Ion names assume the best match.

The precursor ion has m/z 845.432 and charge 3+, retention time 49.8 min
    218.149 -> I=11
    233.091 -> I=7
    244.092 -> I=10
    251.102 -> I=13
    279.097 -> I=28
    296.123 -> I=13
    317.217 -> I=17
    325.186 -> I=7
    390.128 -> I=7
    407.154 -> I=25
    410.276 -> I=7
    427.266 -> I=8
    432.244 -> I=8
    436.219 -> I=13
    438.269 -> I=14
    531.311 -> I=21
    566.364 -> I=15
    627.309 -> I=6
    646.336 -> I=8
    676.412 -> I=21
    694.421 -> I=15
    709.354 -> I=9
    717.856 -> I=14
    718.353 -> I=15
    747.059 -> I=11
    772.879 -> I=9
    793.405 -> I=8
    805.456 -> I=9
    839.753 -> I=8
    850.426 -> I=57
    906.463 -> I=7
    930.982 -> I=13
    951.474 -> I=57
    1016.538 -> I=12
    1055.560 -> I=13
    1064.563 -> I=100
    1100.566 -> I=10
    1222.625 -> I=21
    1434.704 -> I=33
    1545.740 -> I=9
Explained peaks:
- y10, 1064.563
- y9, 951.474
- y8, 850.426
- y14, 1434.704
- b2, 279.097
- b3, 407.154
- y5, 531.311
- y12, 1222.625
- y3, 317.217
- int. PGLGLK, 566.364
- y14^2+i, 718.353
- y14^2, 717.856
- int. PGLGL, 438.269
- y18^2, 930.982
- a2, 251.102
- y21-H2O^2, 1055.560
- y2, 218.149
- int. DQ, 244.092
- b10, 1100.566
- y15-NH3, 1545.740
- y15-H2O^2, 772.879
- y7, 793.405
- y4, 432.244
- y6, 646.336
- int. GLKQ, 427.266
- prec-NH3^3, 839.753
- int. PGLG, 325.186
- b3-NH3, 390.128
Proposed sequence: YDQPGLGLKQPDGTLTGFDVDVAK
Estimated confidence: 99%
Mods: none | Molecular formula: C113H176N28O38 | Bonds covered: 14 of 23 | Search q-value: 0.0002 | Observed mass: 2533.274 Da

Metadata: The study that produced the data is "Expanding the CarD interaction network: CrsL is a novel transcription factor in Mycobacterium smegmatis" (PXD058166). The sample under study is from Mycolicibacterium smegmatis. Anti-FLAG M2 resin immunoprecipitation from lysates, elution with 3x FLAG peptide, tryptic digestion; nanoLC on Acclaim PepMap100 50 cm column coupled to Orbitrap Fusion Lumos, label-free. Conditions of this sample: material: cells; genotype: CarD-FLAG; treatment: anhydrotetracycline induction; dose: 1 ng/mL anhydrotetracycline; time: stationary phase (24 h); medium: Middlebrook 7H9 with 0.2% glycerol and 0.05% Tween 80; extract: anti-FLAG immunoprecipitation eluate. Proteolysis was carried out with trypsin. MS2 spectra: HCD, acquired on Orbitrap Fusion Lumos.